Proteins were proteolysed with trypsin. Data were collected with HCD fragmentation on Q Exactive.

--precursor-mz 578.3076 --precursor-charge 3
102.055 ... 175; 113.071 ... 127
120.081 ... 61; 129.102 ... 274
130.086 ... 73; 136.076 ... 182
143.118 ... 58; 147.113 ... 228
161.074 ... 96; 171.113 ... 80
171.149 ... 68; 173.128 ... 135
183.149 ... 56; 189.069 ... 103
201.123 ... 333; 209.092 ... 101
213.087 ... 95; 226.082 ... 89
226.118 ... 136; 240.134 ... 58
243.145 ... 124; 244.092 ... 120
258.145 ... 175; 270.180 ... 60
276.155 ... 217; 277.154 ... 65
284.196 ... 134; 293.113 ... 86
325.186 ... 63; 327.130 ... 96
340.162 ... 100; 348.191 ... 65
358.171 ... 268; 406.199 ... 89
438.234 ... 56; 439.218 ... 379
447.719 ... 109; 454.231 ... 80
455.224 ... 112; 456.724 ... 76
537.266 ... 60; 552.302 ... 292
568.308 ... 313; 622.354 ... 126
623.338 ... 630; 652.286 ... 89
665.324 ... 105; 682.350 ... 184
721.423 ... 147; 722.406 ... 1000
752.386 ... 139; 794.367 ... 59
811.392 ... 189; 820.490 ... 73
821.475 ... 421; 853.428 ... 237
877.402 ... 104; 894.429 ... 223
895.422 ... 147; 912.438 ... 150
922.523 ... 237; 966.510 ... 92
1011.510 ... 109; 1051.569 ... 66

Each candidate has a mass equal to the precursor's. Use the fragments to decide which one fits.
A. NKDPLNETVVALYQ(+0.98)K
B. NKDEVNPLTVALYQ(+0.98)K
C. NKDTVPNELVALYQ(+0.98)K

A fits best. The b and y ion matches total 19 for A, 9 for B and 9 for C.

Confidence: 0.99
Interpreted peaks: 102.06 = imm. E, 113.07 = b2-18(2+), 129.10 = y1-18, 130.09 = y1-17, 136.08 = imm. Y, 143.12 = int(VA-28), 147.11 = y1, 171.11 = int(VA), 173.13 = int(TV-28), 201.12 = int(TV), 213.09 = int(DP), 226.08 = int(NE-18), 226.12 = b2-17, 243.15 = b2, 244.09 = int(NE), 258.15 = y2-18, 270.18 = int(VVA), 276.16 = y2, 277.15 = int(LY), 284.20 = int(VAL), 293.11 = int(YQ(+0.98)), 325.19 = int(PLN), 340.16 = b3-18, 348.19 = int(ALY), 358.17 = b3, 406.20 = b7(2+), 439.22 = y3, 447.72 = b8-18(2+), 454.23 = int(PLNE), 455.22 = b4, 456.72 = b8(2+), 552.30 = y4, 568.31 = b5, 623.34 = y5, 665.32 = b6-17, 682.35 = b6, 722.41 = y6, 794.37 = b7-17, 811.39 = b7, 821.48 = y7, 894.43 = b8-18, 895.42 = b8-17, 912.44 = b8, 922.52 = y8, 1011.51 = b9, 1051.57 = y9